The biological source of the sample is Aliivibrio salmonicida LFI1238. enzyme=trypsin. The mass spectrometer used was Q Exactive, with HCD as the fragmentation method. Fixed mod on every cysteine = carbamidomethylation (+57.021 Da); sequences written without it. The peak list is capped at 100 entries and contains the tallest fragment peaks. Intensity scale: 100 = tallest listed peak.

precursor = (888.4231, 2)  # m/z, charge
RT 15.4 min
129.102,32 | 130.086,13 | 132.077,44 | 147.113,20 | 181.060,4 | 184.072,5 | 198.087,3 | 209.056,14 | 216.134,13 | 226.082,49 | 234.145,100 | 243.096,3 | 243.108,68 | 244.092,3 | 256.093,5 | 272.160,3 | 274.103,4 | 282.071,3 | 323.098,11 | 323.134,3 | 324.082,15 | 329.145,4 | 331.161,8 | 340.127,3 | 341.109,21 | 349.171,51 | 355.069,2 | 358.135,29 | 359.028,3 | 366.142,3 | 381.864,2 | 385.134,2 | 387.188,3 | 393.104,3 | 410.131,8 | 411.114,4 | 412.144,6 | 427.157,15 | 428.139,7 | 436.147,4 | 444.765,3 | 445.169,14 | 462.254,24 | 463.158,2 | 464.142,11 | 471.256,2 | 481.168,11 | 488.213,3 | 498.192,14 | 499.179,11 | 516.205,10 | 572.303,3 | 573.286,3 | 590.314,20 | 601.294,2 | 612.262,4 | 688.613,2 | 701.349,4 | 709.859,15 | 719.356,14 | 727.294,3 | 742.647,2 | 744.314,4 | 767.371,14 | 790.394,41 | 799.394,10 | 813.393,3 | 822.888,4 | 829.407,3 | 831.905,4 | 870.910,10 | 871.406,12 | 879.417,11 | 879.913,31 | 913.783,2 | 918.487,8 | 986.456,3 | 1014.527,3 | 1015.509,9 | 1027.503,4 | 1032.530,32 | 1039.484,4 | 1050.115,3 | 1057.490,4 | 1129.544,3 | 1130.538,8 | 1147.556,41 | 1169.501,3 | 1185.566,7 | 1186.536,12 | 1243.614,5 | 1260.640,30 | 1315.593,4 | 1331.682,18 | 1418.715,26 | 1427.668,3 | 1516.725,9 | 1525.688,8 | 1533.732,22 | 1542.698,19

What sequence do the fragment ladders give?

The precursor ion at m/z 888.4231 carries charge 2+, so its neutral mass is 1774.832 Da.

The y series goes from the C-terminus, and its starting value is water plus a proton (19.018):
y1 147.113: +128.095 = K
y2 234.145: +87.032 = S
y3 349.171: +115.026 = D
y4 462.254: +113.083 = L/I
y5 590.314: +128.060 = Q
y6 719.356: +129.042 = E
y7 790.394: +71.038 = A
y8 918.487: +128.093 = K
y9 1032.530: +114.043 = N
y10 1147.556: +115.026 = D
y11 1260.640: +113.084 = L/I
y12 1331.682: +71.042 = A
y13 1418.715: +87.033 = S
y14 1533.732: +115.017 = D
Whole peptide (MH+) minus the last y ion: 242.11 = a mass that would fit E + L/I, or N + Q

Start at 1.007 (a proton) and follow the b series from the N-terminus:
b2 243.108: +242.101 = a mass that would fit N + Q
b3 358.135: +115.027 = D
b4 445.169: +87.034 = S
b5 516.205: +71.036 = A
b7 744.314: +228.109 = a mass that would fit D + L/I, or E + V, or M + P
b9 986.456: +242.142 = a mass that would fit E + L/I, or K + N
b10 1057.490: +71.034 = A
b11 1186.536: +129.046 = E
b13 1427.668: +241.132 = a mass that would fit L/I + Q
b14 1542.698: +115.030 = D
Spacing between the final b ion and MH+ minus water: 215.13 = a mass that would fit K + S

Combined: <gap 242.101>DSALDNKAEQLDSK. These steps give only the mass of each gap. Each L may be isoleucine.

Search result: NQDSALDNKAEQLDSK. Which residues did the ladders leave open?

- NQ: calculated 242.102, observed 242.101
Total: 1774.833 Da calculated, 1774.832 Da from the precursor.

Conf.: 0.99
What each peak is: y1 +K 147.113, y2 +S 234.145, y3 +D 349.171, y4 +L 462.254, y5 +Q 590.314, y6 +E 719.356, y7 +A 790.394, y8 +K 918.487, y9 +N 1032.530, y10 +D 1147.556, y11 +L 1260.640, y12 +A 1331.682, y13 +S 1418.715, y13^2 709.859, y14 +D 1533.732, y14^2 767.371, b2 +NQ 243.108, b3 +D 358.135, b4 +S 445.169, b5 +A 516.205, b7 +LD 744.314, b9 +NK 986.456, b10 +A 1057.490, b11 +E 1186.536, b13 +QL 1427.668, b14 +D 1542.698, y1-18 129.102, y1-17 130.086, y2-18 216.134, y3-18 331.161, y5-18 572.303, y5-17 573.286, y6-18 701.349, y9-18 1014.527, y9-17 1015.509, y10-18 1129.544, y10-17 1130.538, y11-17 1243.614, y14-17 1516.725, y15-17^2 822.888, b2-17 226.082, b3-18 340.127, b3-17 341.109, b4-18 427.157, b4-17 428.139, b5-18 498.192, b5-17 499.179, b6-17 612.262, b7-17 727.294, b10-18 1039.484, b11-17 1169.501, b14-17 1525.688, a5 488.213, precursor-18^2 879.417, precursor-17^2 879.913, internal-QD 244.092, internal-DSA-18 256.093, internal-SAL 272.160, internal-DSA 274.103, internal-AEQ 329.145, internal-DSAL 387.188, internal-LDNK 471.256